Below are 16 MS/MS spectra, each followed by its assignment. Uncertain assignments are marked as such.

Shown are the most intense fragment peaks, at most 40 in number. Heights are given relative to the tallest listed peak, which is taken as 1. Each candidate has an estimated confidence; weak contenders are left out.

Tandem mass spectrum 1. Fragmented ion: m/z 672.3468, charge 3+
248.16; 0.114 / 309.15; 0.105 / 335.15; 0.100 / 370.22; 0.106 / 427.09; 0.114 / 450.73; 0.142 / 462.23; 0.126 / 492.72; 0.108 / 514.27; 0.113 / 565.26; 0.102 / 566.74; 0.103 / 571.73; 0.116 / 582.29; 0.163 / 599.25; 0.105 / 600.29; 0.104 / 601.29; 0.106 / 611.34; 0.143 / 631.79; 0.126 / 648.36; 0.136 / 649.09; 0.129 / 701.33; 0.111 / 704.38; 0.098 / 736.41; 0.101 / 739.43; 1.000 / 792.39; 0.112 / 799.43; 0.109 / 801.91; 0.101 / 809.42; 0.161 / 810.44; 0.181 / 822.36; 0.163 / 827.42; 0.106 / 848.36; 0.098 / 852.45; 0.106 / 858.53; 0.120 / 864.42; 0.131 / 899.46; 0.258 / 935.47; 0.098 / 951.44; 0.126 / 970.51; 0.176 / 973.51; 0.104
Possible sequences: no reliable match

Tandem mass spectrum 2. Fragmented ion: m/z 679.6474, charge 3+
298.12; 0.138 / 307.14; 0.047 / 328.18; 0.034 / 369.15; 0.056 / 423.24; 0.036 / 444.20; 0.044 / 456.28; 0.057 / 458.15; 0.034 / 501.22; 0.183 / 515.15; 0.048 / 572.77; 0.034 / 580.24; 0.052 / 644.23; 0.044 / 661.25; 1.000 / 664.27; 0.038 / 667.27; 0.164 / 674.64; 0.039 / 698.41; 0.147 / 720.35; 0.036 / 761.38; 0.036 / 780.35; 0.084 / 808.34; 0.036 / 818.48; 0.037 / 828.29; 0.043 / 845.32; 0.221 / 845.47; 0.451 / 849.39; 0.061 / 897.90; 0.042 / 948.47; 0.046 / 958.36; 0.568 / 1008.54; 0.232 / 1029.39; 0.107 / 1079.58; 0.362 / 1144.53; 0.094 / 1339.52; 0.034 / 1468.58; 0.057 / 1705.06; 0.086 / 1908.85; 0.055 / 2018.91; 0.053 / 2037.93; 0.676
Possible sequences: unknown

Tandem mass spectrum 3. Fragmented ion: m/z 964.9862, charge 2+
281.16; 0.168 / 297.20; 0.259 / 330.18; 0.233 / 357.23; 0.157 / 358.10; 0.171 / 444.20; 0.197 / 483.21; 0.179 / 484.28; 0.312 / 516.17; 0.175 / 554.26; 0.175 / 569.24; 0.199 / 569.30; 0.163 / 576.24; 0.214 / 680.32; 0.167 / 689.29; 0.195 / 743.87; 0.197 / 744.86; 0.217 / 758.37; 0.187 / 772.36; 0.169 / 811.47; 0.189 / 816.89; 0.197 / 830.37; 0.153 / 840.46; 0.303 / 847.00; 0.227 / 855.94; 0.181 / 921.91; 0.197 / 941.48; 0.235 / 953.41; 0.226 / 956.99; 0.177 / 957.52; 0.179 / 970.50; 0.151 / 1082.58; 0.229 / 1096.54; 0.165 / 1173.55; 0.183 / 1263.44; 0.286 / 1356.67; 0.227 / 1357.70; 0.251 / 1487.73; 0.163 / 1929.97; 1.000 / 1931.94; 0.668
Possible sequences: unidentified

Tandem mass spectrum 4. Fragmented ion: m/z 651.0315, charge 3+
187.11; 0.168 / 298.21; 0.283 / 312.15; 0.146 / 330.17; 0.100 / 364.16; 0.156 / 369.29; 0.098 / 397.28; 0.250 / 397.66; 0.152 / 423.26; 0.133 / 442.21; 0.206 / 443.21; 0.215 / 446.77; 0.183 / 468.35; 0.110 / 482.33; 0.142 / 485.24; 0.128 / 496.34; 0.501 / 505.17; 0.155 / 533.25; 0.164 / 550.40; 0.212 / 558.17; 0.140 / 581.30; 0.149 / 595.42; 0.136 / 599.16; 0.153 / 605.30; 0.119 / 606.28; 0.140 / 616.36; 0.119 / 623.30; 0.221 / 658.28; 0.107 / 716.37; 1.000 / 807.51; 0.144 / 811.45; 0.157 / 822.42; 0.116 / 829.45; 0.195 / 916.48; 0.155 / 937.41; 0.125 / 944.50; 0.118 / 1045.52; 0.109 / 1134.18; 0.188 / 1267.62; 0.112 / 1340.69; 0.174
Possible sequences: none found

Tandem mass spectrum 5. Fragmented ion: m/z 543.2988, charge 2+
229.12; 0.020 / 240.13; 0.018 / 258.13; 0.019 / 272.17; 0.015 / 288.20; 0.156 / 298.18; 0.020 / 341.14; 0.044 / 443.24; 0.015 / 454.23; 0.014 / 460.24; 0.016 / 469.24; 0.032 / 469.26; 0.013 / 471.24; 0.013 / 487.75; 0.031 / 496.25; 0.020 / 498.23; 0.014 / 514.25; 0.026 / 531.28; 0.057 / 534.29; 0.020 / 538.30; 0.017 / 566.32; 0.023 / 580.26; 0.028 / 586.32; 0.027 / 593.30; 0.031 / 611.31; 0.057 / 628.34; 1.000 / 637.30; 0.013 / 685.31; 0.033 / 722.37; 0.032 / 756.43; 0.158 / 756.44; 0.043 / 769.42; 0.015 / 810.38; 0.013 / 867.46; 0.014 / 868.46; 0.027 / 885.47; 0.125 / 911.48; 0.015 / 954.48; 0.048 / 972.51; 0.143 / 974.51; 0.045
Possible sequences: not identified

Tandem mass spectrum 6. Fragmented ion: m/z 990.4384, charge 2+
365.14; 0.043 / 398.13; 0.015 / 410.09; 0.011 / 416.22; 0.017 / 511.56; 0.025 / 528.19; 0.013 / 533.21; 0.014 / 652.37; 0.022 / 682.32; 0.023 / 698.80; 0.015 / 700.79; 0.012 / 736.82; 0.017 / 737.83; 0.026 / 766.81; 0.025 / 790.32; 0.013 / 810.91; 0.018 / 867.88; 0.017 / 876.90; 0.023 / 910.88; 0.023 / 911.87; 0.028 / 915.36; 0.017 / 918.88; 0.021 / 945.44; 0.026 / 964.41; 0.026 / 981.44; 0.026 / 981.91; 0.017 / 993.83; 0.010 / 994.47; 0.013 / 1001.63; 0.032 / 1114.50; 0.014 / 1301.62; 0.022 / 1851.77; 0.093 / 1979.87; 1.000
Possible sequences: unknown

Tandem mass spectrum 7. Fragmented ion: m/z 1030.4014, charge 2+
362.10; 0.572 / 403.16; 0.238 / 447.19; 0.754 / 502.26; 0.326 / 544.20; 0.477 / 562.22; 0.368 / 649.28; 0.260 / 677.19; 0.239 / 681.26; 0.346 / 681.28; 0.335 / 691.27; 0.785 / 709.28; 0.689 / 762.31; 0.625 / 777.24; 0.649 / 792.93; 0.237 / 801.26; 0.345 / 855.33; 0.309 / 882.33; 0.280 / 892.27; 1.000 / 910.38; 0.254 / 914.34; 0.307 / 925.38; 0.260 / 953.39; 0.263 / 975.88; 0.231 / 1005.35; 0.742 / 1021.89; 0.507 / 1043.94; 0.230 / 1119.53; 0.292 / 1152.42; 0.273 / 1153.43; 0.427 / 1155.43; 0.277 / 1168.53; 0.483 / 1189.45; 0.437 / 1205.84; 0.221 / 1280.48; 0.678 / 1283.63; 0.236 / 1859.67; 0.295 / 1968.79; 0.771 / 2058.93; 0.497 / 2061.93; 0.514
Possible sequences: not identified

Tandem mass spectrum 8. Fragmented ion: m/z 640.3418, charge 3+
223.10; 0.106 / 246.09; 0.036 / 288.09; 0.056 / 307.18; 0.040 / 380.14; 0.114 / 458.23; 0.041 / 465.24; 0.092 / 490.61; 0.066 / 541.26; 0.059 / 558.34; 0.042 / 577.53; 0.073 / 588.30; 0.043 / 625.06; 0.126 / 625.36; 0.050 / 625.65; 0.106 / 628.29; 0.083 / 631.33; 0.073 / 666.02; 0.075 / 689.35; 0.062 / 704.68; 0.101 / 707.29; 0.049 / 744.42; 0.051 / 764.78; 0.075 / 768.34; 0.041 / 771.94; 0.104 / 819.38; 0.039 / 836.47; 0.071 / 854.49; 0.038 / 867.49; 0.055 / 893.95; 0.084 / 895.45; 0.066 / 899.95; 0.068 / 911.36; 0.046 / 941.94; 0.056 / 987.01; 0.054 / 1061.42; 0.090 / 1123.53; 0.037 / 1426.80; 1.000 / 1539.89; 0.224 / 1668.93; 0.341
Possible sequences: unknown

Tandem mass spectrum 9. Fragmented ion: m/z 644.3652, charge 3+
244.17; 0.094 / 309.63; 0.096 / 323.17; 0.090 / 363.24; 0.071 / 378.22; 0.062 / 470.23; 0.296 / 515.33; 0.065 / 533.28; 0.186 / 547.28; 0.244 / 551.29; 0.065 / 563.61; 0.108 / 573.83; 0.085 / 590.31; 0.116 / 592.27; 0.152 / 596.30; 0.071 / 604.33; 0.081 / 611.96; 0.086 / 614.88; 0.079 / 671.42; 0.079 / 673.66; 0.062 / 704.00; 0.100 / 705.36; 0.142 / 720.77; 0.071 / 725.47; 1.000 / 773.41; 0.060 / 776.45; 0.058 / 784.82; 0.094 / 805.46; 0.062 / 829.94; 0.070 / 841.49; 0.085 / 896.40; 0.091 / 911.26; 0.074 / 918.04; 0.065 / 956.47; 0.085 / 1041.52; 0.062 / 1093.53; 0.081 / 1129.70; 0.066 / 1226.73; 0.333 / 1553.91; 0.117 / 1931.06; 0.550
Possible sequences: not identified

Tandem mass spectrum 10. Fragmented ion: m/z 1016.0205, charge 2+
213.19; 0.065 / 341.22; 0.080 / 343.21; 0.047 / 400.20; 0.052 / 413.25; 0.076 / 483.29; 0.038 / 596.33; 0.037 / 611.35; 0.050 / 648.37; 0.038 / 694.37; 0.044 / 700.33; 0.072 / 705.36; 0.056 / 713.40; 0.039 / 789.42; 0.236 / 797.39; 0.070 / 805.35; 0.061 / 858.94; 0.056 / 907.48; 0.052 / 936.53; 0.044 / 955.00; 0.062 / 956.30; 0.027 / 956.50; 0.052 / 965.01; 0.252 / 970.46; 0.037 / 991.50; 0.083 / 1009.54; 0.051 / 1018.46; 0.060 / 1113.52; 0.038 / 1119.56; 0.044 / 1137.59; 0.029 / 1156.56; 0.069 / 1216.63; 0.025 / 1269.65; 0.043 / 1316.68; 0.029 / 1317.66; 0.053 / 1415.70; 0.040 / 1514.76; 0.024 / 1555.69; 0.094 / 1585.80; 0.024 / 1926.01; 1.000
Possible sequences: not identified

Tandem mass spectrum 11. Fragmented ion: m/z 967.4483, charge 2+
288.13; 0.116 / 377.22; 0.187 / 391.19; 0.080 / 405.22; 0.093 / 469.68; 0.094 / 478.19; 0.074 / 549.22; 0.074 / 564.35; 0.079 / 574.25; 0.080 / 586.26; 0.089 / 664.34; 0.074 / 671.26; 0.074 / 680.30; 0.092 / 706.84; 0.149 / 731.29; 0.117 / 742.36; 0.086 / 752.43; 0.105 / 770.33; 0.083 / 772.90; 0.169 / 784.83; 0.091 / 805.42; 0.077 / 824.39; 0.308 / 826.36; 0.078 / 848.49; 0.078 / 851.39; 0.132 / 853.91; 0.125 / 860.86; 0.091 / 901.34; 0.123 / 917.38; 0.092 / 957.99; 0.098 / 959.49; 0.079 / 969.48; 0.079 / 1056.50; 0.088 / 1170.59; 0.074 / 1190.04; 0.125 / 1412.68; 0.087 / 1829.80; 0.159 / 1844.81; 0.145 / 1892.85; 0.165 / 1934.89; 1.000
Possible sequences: unidentified

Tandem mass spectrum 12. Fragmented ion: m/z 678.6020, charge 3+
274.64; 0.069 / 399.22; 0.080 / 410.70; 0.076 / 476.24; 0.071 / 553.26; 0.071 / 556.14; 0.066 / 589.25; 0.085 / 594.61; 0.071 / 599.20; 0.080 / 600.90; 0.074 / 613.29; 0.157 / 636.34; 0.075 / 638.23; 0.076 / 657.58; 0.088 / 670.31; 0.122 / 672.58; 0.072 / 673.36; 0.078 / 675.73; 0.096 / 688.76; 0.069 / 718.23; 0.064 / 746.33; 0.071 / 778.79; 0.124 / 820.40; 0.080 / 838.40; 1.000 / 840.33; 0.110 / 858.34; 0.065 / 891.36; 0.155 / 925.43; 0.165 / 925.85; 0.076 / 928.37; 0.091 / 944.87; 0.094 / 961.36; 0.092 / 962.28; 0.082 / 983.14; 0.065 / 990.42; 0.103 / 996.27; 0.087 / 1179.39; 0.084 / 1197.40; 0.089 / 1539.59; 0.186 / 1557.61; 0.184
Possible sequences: no reliable match

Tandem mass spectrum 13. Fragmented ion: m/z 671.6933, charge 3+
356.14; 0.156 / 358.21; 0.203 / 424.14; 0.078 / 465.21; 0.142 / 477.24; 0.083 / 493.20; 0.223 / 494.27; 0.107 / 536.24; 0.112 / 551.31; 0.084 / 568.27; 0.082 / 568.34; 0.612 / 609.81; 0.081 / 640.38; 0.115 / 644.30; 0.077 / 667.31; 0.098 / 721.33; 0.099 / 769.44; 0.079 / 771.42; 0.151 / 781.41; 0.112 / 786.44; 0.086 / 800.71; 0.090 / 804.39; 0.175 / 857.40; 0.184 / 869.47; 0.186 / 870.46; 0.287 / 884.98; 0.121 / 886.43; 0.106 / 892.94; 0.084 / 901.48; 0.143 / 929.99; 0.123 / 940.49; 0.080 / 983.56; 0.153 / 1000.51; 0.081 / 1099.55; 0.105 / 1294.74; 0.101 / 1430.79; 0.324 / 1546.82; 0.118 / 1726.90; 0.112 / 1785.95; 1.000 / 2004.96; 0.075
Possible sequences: none found

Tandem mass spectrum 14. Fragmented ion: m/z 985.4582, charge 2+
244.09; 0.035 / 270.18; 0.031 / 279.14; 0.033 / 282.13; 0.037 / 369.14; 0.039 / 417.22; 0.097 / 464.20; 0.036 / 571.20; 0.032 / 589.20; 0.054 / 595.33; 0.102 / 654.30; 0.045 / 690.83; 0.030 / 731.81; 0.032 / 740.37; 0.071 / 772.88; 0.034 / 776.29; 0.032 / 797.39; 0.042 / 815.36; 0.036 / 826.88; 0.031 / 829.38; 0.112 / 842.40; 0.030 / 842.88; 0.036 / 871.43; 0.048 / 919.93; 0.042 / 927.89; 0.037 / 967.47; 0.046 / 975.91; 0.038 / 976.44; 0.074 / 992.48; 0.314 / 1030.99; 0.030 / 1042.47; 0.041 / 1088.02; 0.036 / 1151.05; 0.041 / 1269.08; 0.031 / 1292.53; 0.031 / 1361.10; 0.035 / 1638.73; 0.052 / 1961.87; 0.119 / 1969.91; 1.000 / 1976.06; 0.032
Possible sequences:
1) ESGGEEWVLDASDSPVHR, low
Peak assignments: 571.20 -> b6-18, 589.20 -> b6, 595.33 -> y5, 797.39 -> y7, 976.44 -> parent-18^2+

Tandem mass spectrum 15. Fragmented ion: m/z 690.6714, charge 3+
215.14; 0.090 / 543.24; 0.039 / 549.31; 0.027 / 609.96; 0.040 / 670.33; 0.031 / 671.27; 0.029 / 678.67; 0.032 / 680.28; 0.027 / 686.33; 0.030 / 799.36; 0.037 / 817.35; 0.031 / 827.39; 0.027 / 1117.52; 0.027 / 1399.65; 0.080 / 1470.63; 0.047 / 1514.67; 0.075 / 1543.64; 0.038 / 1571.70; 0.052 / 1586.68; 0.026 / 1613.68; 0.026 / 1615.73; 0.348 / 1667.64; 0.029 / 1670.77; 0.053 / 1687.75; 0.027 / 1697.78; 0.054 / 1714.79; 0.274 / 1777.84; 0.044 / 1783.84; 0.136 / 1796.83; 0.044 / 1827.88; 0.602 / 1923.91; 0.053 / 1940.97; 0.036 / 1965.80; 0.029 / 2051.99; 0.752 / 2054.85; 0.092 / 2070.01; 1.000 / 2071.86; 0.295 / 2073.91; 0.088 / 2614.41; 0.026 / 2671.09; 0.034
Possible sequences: not identified

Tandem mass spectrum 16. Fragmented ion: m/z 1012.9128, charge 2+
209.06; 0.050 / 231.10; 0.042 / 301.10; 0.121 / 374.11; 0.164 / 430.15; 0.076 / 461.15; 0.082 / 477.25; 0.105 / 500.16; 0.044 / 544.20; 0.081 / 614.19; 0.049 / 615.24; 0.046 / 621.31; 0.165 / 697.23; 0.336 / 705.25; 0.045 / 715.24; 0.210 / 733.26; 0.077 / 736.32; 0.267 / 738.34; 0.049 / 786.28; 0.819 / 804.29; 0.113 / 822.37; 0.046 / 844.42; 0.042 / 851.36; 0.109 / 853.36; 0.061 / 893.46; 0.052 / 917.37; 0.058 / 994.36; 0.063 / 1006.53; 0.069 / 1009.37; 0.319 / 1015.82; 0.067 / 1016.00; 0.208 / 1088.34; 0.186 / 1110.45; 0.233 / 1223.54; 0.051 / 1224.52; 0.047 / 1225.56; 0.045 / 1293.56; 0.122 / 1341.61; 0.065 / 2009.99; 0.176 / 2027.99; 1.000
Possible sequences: unassigned

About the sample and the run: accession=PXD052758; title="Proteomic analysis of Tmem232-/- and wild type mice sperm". Sample from Mus musculus. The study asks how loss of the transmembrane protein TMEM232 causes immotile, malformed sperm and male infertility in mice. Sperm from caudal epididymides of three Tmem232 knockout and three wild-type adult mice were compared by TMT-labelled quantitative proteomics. Digested with trypsin. Instrument of acquisition: timsTOF Pro. Fragment m/z values are singly charged equivalents where a charge could be assigned, and as recorded otherwise.